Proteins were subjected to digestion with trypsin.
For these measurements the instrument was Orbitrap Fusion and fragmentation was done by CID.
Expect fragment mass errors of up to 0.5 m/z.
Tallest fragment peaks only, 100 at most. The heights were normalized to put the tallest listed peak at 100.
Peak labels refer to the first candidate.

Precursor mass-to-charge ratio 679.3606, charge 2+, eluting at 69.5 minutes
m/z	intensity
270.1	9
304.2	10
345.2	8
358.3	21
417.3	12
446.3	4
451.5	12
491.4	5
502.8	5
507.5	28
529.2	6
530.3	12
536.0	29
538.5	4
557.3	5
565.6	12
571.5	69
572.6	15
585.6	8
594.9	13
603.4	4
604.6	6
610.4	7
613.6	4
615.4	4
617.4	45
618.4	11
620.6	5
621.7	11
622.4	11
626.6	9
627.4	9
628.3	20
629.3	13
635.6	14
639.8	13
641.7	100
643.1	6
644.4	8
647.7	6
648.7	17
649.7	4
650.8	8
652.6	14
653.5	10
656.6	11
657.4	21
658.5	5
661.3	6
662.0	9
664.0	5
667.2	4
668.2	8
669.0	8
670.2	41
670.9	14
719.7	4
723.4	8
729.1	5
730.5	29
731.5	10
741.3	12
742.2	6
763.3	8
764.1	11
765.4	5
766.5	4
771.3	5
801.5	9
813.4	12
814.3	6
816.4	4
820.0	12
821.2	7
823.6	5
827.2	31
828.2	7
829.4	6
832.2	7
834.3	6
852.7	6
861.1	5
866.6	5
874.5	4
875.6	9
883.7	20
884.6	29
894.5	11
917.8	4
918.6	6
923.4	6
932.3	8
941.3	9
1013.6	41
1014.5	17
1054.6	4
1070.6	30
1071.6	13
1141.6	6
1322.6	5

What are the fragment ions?
571.5 -> y11^2; 617.4 -> y5; 670.2 -> parent-18^2; 1013.6 -> y9; 1070.6 -> y10; 536.0 -> y10^2; 730.5 -> y6; 507.5 -> y9^2; 628.3 -> b7; 1014.5 -> y9 iso1; 1071.6 -> y10 iso1; 417.3 -> y3; 530.3 -> y4; 741.3 -> b8; 618.4 -> y5 iso1; 731.5 -> y6 iso1; 304.2 -> y2; 941.3 -> b10; 801.5 -> y7; 270.1 -> b3-18; 723.4 -> b8-18; 345.2 -> b4; 610.4 -> b7-18; 529.2 -> a6; 1141.6 -> y11; 923.4 -> b10-18; 742.2 -> b8 iso1; 557.3 -> b6; 1054.6 -> b11

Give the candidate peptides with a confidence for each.
DTAGPDALSLLER
P(correct): 99%

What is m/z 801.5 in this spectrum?
m/z 801.5 corresponds to y7, i.e. the last 7 residues (ALSLLER), charge 1+.

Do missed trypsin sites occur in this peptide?
It has none.